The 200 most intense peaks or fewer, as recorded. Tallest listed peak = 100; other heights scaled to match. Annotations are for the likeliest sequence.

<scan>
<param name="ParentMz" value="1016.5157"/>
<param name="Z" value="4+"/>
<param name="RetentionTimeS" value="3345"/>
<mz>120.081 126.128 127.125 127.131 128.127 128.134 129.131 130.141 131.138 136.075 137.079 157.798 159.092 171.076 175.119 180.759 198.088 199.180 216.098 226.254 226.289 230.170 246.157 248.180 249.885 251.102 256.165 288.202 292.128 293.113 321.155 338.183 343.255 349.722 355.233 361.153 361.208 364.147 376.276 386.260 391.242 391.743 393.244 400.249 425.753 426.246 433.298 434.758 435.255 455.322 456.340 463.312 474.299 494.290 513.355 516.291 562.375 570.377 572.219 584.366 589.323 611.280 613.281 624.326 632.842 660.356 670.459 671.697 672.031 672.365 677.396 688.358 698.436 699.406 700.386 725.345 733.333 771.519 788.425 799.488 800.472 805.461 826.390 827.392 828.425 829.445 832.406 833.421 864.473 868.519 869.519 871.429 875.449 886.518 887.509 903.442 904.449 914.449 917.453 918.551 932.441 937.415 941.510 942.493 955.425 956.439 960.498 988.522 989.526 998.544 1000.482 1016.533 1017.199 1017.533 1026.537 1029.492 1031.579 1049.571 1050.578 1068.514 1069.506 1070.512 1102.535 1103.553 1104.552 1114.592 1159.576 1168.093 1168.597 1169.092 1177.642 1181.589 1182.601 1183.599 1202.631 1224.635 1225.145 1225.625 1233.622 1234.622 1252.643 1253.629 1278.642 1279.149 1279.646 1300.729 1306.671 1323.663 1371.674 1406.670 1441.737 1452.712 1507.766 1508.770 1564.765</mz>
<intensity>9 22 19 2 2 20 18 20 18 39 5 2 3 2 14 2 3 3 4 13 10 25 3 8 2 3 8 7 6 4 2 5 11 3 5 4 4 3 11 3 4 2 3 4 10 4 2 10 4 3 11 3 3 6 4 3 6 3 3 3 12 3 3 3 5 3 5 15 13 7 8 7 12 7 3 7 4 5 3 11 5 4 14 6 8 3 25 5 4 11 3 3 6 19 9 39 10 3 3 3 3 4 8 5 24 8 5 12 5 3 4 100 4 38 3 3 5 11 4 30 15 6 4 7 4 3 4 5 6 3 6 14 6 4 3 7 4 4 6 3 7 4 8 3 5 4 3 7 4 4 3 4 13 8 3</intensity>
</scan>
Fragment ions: 175.119 -> y1 +R, 338.183 -> y2 +Y, 725.345 -> y5 +NC[Carbamidomethyl]I, 826.390 -> y6 +T, 955.425 -> y7 +E, 1068.514 -> y8 +I, 1181.589 -> y9 +I, 1252.643 -> y10 +A, 1323.663 -> y11 +A, 1452.712 -> y12 +E, 1278.642 -> y19++, 343.255 -> b1 +[TMT6plex]-L, 456.340 -> b2 +L, 513.355 -> b3 +G, 570.377 -> b4 +G, 698.436 -> b5 +Q, 799.488 -> b6 +T, 886.518 -> b7 +S, 1049.571 -> b8 +Y, 1177.642 -> b9 +Q, 1507.766 -> b13, 1103.553 -> b17++, 1168.093 -> b18++ +E, 1224.635 -> b19++ +L, 1441.737 -> b23++, 321.155 -> y2-NH3, 937.415 -> y7-H2O, 1306.671 -> y11-NH3, 868.519 -> b7-H2O, 1031.579 -> b8-H2O, 1159.576 -> b18-NH3++, 198.088 -> int QS-H2O, 216.098 -> int QS, 251.102 -> int SY, 256.165 -> int AAI, 292.128 -> int YQ, 293.113 -> int YE, 828.425 -> int PK[TMT6plex]EDE, 941.510 -> int PK[TMT6plex]EDEL, 136.075 -> immonium Y, 230.170 -> intact tag, 126.128 -> reporter, 127.125 -> reporter, 127.131 -> reporter, 128.127 -> reporter, 128.134 -> reporter, 129.131 -> reporter, 130.141 -> reporter, 131.138 -> reporter, 137.079 -> immonium Y 13C, 827.392 -> y6 13C, 869.519 -> b7-H2O 13C, 1050.578 -> b8 13C, 1168.597 -> b18++ 13C, 1169.092 -> b18++ 13C2, 1182.601 -> y9 13C, 1183.599 -> y9 13C2, 1225.145 -> b19++ 13C, 1279.149 -> y19++ 13C, 1279.646 -> y19++ 13C2, 1508.770 -> b13 13C
Proposed sequence: [TMT6plex]-LLGGQTSYQSAGDPK[TMT6plex]EDELYEAAIIETNC[Carbamidomethyl]IYR
Reliability: firm, 99%
Mods: a TMT 6/10/11-plex tag on the N-terminus, a TMT 6/10/11-plex tag on K15 and carbamidomethylation on C29 | Theoretical neutral mass: 4062.0298 Da | Precursor error: +1.0 ppm | Intensity explained: 47% | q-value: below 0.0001 | Protein match: Supervillin (SVIL, O95425) | Protein positions: 1536-1567 | Organism: Homo sapiens

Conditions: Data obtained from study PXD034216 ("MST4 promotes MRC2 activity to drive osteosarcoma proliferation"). The sample was obtained from Homo sapiens. Conditions of this sample: strain: SaOS-2; material: osteosarcoma cells; tmt mix: MST4 overexpression and empty vector control, three replicates each. The sample was digested using trypsin. Spectra from Orbitrap Fusion, fragmentation method HCD.